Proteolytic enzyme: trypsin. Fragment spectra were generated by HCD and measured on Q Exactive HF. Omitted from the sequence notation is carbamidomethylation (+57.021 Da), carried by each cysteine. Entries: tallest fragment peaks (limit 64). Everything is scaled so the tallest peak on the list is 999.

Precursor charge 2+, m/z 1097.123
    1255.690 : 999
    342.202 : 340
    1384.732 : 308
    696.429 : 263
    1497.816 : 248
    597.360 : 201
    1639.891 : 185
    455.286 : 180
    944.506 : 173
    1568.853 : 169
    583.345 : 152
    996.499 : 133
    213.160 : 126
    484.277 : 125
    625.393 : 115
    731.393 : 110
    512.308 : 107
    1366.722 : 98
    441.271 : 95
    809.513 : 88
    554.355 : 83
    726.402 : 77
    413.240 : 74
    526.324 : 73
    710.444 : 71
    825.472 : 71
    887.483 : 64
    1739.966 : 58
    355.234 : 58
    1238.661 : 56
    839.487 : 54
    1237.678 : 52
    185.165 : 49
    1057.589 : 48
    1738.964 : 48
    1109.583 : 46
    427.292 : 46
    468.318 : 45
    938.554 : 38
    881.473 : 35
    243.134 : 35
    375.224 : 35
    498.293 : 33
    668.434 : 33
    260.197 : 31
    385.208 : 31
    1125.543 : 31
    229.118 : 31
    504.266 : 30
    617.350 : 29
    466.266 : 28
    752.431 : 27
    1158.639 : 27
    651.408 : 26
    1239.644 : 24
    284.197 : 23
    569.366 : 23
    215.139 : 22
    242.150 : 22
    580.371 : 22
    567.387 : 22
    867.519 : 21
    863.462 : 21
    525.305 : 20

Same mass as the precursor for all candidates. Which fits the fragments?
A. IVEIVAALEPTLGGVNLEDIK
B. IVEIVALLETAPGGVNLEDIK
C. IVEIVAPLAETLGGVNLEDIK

A.

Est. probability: 99%
Ions assigned:
185.165  a2
213.160  b2
215.139  internal TL
229.118  internal VE
242.150  internal VAA
243.134  internal EI
260.197  y2
284.197  internal IVA
342.202  b3
355.234  internal IVAA
375.224  y3
385.208  internal AALE
413.240  internal EIVA
427.292  a4
441.271  internal VEIV
455.286  b4
504.266  y4
525.305  internal PTLGGV
554.355  b5
617.350  y5
625.393  b6
668.434  a7
696.429  b7
731.393  y6
809.513  b8
887.483  y8
938.554  b9
944.506  y9
1057.589  y10
1158.639  y11
1237.678  y12-H2O
1238.661  y12-NH3
1255.690  y12
1366.722  y13-H2O
1384.732  y13
1497.816  y14
1568.853  y15
1639.891  y16
1738.964  y17
1739.966  y17 M+1